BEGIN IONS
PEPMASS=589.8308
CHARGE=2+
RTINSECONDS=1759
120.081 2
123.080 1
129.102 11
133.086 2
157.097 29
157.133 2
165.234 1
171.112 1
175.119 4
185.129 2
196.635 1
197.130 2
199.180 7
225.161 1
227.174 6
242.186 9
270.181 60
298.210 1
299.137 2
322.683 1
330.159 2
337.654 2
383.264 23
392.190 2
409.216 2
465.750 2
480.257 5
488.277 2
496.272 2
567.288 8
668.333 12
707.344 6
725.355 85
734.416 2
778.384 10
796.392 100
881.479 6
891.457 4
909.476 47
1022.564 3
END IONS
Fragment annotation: [(175.119, "y1+"), (409.216, "y3+"), (480.257, "y4+"), (567.288, "y5+"), (668.333, "y6+"), (725.355, "y7+"), (796.392, "y8+"), (909.476, "y9+"), (1022.564, "y10+"), (157.097, "b1+"), (270.181, "b2+"), (383.264, "b3+"), (392.190, "y3-NH3+"), (707.344, "y7-H2O+"), (778.384, "y8-H2O+"), (891.457, "y9-H2O+"), (129.102, "a1+"), (242.186, "a2+"), (157.133, "IA-CO internal"), (185.129, "IA internal"), (199.180, "II-CO internal"), (227.174, "II internal"), (298.210, "IIA internal")]
Matches:
1. [Carbamyl]-LIIAGTSAYAR | 0.99
Modified residues: carbamylation on the N-terminus; Molecular formula: C52H87N15O16; Monoisotopic mass: 1177.6455 Da; Mass error: +1.3 ppm; Intensity explained: 93%; Neutral mass: 1177.647 Da

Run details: In terms of species, the sample is from Homo sapiens. Conditions of this sample: run type: fraction series; strain: HEK293; material: cells; fraction: 18. Digest: trypsin. The method of fragmentation was HCD.